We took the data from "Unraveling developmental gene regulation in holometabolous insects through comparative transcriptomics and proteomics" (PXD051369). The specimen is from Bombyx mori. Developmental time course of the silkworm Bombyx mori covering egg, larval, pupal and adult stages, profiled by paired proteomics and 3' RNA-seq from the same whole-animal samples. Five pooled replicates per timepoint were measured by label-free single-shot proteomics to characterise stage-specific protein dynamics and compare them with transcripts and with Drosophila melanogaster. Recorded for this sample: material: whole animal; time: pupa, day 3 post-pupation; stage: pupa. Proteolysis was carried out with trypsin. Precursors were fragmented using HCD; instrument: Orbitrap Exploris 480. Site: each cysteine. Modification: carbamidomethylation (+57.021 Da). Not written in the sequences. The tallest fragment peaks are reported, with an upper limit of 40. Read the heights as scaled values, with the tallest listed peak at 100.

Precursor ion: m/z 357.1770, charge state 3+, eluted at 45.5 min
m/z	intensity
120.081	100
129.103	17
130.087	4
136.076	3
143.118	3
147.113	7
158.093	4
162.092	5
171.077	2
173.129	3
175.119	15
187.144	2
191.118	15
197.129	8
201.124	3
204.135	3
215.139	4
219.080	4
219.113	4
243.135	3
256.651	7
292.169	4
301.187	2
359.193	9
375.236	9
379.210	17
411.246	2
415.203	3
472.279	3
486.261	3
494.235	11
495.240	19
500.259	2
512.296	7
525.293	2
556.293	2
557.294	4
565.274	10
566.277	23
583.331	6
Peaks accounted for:
m/z 175.119: y1
m/z 375.236: y3
m/z 197.129: a2
m/z 256.651: y4++
m/z 512.296: y4
m/z 583.331: y5
m/z 292.169: y5++
m/z 158.093: y1-NH3
Proposed peptides:
1. (-17.03)-QLDM(+15.99)AHSLR, probable, 95%
Molecular formula: C44H72N14O15S; Calculated monoisotopic mass: 1068.5022 Da; Cleavages seen: 4 of 8